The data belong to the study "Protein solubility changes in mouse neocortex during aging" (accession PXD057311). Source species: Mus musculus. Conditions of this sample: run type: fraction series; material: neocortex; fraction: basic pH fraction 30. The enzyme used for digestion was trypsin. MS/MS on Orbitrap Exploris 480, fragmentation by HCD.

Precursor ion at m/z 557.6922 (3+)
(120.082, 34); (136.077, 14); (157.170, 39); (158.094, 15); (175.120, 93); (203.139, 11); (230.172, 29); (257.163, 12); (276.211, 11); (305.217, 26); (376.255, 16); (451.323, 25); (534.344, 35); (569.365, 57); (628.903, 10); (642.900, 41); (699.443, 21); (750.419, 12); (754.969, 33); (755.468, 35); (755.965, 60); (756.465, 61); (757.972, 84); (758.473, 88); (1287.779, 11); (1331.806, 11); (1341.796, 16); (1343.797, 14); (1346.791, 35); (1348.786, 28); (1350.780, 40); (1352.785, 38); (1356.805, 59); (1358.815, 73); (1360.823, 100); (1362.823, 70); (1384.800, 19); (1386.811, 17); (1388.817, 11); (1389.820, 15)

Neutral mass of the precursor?
Evaluating 3 × (m/z − 1.00728) gives 1670.055 Da.

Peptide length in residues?
9 amino acid residues.

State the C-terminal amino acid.
It is arginine (R).

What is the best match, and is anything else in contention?
(+304.21)-ALK(+304.21)SEFLVR, probability 99%

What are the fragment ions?
120.082 immonium F | 158.094 y1-NH3 | 175.120 y1 | 257.163 y2-NH3 | 305.217 whole tag | 376.255 b1 | 534.344 y4 | 569.365 b5++ | 642.900 b6++ | 699.443 b7++ | 750.419 y6